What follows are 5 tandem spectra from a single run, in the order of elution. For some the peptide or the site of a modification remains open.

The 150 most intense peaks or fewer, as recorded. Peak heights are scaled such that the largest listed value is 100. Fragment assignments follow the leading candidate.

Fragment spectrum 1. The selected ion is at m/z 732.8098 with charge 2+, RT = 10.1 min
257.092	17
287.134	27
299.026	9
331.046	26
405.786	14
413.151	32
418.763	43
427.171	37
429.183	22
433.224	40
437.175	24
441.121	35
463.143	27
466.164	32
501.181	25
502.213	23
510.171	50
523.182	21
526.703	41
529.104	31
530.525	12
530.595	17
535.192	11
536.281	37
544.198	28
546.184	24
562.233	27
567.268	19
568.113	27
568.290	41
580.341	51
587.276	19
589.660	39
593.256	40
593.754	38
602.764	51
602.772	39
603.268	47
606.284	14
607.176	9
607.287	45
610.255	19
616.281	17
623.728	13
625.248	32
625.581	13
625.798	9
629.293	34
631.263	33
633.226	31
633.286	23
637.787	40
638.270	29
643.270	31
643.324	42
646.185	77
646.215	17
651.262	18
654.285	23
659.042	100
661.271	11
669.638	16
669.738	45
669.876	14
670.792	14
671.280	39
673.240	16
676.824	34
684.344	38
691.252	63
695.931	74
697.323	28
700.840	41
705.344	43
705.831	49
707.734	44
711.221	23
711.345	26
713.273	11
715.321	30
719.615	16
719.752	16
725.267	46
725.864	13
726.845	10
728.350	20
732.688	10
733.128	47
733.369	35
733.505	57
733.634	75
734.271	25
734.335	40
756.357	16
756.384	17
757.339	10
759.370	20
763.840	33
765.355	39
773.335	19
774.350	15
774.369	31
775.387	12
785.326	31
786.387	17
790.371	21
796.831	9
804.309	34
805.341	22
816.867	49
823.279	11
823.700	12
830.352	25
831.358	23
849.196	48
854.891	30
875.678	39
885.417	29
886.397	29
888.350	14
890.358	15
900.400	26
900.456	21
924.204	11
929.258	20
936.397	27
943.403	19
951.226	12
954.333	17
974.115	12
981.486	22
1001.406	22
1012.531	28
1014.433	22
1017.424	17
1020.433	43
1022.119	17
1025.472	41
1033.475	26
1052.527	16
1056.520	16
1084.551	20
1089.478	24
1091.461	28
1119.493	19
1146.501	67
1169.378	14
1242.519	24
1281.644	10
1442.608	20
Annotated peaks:
691.25 y7+
1091.46 y11+
287.13 b3+
661.27 b7+
774.37 b8+
1146.50 b11+
544.20 y6-H2O+
673.24 y7-H2O+
888.35 y9-NH3+
1017.42 y10-NH3+
643.27 b7-H2O+
756.36 b8-H2O+
757.34 b8-NH3+
885.42 b9-H2O+
886.40 b9-NH3+
1014.43 b10-H2O+
633.29 a7+
Top hit: NATSGETLEENGAGD
ID confidence: tentative
Runners-up: nothing close

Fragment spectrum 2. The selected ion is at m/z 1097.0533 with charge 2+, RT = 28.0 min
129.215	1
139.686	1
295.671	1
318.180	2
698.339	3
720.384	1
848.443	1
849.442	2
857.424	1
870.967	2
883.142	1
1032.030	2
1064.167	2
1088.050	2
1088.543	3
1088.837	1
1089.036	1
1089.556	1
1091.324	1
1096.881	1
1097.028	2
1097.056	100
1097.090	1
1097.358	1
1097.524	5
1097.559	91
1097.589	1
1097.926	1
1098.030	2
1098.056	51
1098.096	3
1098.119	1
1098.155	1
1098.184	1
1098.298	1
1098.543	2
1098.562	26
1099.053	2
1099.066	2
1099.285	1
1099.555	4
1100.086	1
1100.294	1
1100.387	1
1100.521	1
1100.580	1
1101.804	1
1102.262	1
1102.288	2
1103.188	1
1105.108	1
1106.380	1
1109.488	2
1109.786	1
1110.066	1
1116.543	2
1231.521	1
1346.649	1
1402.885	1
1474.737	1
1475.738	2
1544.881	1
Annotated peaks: no assignments
Top hit: not identified

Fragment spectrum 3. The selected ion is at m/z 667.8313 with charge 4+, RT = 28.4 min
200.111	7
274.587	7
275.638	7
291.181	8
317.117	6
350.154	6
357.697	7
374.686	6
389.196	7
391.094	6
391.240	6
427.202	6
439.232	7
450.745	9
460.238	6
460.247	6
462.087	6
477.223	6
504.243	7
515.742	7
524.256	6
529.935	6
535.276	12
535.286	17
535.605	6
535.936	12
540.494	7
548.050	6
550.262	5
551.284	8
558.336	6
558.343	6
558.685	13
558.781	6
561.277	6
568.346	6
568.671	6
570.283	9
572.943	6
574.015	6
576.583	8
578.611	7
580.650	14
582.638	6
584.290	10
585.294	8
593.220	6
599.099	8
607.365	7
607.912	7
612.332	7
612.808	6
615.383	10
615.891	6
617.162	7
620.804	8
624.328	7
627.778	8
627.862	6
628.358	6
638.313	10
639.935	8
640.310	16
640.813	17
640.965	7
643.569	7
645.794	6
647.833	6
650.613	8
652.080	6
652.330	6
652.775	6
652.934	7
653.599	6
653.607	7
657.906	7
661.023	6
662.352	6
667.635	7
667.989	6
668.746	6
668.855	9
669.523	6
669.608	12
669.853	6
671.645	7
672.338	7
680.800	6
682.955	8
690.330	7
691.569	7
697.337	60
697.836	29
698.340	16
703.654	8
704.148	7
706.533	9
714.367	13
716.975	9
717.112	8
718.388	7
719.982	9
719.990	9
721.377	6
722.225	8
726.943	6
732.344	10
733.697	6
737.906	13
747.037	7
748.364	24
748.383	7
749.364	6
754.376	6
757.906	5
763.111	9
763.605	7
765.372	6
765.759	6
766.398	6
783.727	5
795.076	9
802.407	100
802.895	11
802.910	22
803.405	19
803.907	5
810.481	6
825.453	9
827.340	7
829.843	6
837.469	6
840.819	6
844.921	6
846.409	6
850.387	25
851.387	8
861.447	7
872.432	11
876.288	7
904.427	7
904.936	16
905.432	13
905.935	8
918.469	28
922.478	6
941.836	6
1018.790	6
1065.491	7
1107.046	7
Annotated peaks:
638.31 y4+
850.39 y6+
640.31 y10++
697.34 y11++
802.41 y13++
535.28 y13+++
584.29 y14+++
904.43 y15++
748.36 b6+
374.69 b6++
861.45 b7+
918.47 b8+
1065.49 b9+
872.43 y15-CH4SO++
439.23 b4-H2O+
524.26 b9-H2O++
535.61 y13+++ isotope
640.81 y10++ isotope
697.84 y11++ isotope
698.34 y11++ 2nd isotope
749.36 b6+ isotope
802.91 y13++ isotope
803.41 y13++ 2nd isotope
803.91 y13++ 3rd isotope
851.39 y6+ isotope
Top hit: EKQAQYLGM(+15.99)PINGPFKPDHYRY
ID confidence: fairly confident
Runners-up: nothing close
Molecular formula: C122H178N32O34S
Monoisotopic mass: 2667.2904 Da

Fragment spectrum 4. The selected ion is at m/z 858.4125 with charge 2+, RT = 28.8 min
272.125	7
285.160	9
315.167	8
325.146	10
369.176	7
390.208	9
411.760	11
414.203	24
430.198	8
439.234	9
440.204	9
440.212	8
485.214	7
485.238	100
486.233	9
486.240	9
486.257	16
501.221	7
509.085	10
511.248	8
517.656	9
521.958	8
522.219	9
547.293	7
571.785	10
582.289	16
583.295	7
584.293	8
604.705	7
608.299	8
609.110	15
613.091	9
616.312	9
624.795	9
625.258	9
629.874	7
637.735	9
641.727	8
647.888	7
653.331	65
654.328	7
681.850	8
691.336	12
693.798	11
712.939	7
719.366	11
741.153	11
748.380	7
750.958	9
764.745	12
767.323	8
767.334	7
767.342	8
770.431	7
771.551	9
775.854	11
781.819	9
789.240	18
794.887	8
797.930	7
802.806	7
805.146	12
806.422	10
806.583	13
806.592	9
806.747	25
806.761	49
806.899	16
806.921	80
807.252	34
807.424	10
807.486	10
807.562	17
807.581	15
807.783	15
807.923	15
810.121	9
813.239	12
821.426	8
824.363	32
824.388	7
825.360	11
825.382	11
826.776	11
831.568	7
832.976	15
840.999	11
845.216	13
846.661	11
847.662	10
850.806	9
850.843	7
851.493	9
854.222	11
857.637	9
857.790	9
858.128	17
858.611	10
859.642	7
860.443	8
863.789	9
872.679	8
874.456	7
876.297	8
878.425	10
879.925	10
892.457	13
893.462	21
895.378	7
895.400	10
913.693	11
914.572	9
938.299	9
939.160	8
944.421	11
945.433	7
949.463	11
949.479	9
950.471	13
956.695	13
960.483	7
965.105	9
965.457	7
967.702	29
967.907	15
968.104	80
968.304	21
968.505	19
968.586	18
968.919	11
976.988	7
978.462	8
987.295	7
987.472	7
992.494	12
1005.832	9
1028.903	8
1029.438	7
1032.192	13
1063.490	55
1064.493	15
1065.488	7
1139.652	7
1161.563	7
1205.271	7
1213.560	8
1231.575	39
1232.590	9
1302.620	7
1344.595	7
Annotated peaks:
485.21 y4+
767.34 y7+
824.36 y8+
895.40 y9+
1063.49 y11+
1231.58 y13+
1302.62 y14+
272.13 b3+
414.20 b5+
485.24 b6+
582.29 b7+
653.33 b8+
821.43 b10+
892.46 b11+
949.48 b12+
1213.56 y13-H2O+
874.46 b11-H2O+
486.24 b6+ isotope
583.30 b7+ isotope
654.33 b8+ isotope
825.36 y8+ isotope
1064.49 y11+ isotope
1065.49 y11+ 2nd isotope
Top hit: AEAAAAPAPAAGPGQMSFT
ID confidence: fairly confident
Runners-up: nothing close
Molecular formula: C74H114N20O25S
Monoisotopic mass: 1714.7985 Da

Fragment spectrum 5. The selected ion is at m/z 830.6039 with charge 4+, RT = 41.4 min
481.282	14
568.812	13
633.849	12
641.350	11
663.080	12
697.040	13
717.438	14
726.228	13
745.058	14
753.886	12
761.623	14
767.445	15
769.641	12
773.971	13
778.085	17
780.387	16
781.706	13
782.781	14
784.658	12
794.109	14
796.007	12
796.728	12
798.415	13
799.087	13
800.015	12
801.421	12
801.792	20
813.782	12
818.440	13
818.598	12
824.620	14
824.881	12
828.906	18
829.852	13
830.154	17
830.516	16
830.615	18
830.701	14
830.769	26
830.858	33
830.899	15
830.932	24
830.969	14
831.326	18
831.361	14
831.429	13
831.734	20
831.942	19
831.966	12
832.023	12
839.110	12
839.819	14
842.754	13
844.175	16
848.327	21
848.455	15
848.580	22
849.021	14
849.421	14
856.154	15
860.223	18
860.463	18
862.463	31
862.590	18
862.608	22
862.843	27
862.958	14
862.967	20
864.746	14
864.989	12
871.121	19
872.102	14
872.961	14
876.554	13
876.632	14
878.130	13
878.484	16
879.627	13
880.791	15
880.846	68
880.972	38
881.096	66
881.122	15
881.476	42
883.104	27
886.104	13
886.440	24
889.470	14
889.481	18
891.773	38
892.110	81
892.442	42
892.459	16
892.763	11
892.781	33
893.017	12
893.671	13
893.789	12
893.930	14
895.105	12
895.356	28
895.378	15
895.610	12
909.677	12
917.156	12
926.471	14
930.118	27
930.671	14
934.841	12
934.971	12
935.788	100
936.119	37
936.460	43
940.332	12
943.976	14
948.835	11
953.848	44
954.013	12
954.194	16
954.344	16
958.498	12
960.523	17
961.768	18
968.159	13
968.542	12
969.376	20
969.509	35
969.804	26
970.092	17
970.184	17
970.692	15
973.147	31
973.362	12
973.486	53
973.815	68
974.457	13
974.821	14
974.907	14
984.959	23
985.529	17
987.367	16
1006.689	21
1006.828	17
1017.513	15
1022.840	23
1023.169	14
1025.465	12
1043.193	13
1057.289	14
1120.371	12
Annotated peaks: no assignments
Top hit: unidentified

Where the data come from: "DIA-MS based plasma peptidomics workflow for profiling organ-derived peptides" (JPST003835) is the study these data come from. Sample organism: Mus musculus. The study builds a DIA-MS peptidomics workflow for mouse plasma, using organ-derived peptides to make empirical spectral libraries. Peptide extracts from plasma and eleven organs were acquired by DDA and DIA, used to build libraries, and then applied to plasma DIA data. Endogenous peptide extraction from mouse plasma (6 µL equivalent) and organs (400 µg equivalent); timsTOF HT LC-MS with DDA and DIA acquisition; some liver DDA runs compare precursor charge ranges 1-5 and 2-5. Sample details: material: liver; extract: endogenous peptide extract. Digestion: none; peptides measured without protease treatment. Instrument | timsTOF HT.